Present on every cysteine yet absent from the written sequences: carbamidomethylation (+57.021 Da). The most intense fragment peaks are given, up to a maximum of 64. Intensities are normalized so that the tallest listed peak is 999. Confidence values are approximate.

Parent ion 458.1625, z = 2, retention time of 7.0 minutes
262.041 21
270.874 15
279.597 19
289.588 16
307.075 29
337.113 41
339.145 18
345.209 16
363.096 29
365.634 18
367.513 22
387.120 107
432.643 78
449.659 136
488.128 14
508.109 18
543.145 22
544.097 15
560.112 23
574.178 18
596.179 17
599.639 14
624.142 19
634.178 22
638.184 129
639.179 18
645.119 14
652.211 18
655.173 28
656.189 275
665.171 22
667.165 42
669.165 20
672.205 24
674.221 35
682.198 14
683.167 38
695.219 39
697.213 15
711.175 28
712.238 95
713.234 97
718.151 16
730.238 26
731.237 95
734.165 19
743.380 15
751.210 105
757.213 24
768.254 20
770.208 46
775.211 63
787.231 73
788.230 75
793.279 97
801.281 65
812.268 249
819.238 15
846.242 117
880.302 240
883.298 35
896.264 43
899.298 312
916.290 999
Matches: {"NAGDMINK, carrying an iron(III) ion in place of three protons (+52.911 Da) at an undetermined site": "probable, 90%"}
Species: Periconia digitata
Assignments: y(5)^2 = 337.113, y(6) = 730.238, y(7) = 801.281, b(6) = 655.173, y(5)-NH3 = 656.189, y(6)-H2O = 712.238, b(7)-H2O = 751.210, precursor-NH3^2 = 449.659

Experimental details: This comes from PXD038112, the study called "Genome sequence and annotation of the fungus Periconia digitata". The sample analysed here came from Periconia digitata. Sample conditions: strain: Y3 (CNCM I-4278); material: mycelium. Proteolytic enzyme: trypsin. Instrument used: timsTOF Pro.